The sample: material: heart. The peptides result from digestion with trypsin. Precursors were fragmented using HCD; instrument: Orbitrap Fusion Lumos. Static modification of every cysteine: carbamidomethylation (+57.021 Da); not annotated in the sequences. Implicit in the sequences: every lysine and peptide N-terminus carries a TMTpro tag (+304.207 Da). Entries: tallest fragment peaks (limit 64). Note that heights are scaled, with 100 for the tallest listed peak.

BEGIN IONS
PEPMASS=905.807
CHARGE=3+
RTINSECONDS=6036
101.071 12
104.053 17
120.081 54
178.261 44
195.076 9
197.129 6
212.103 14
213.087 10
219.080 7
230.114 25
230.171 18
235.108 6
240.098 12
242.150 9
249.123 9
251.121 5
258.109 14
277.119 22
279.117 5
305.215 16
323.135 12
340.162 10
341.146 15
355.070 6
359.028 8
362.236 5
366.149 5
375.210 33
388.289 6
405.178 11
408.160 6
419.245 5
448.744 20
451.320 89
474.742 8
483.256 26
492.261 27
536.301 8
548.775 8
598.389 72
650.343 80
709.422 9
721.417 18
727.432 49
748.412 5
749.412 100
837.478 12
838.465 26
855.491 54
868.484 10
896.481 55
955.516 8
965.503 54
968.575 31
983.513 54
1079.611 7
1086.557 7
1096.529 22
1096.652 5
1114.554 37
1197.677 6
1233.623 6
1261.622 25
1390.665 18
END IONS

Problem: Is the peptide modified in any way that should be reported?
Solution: Negative.

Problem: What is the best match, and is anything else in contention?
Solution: GSSNVFSMFEQTQIQEFK [0.99]

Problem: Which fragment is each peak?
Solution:
y1	451.32
y2	598.39
y3	727.43
y4	855.49
y5	968.58
y7	1197.68
b1	362.24
b3	536.30
b4	650.34
b5	749.41
b6	896.48
b7	983.51
b8	1114.55
b9	1261.62
b10	1390.67
y3-H2O	709.42
y4-H2O	837.48
y4-NH3	838.47
y4-H2O^2+	419.25
y6-NH3	1079.61
b7-H2O	965.50
a5	721.42
a6	868.48
a7	955.52
a8	1086.56
a9	1233.62
int(QT-H2O)	212.10
int(SM)	219.08
int(QT)	230.11
int(FS)	235.11
int(EQ-H2O)	240.10
int(QI)	242.15
int(FE-CO)	249.12
int(MF-CO)	251.12
int(EQ)	258.11
int(FE)	277.12
int(MF)	279.12
int(FSM)	366.15
int(FEQ)	405.18
int(MFE)	408.16
imm Q	101.07
imm M	104.05
imm F	120.08
cleaved tag	305.22

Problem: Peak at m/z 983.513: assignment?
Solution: The peak at m/z 983.513 belongs to b7, i.e. the first 7 residues (GSSNVFS), charge 1+.

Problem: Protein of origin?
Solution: Myosin regulatory light chain 2, ventricular/cardiac muscle isoform (Myl2, P51667), residues 13 to 30; the same sequence is also encoded elsewhere (other genes: 1).

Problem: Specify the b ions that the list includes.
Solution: b1, b3, b4, b5, b6, b7, b8, b9 and b10.

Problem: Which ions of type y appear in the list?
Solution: y1, y2, y3, y4, y5 and y7.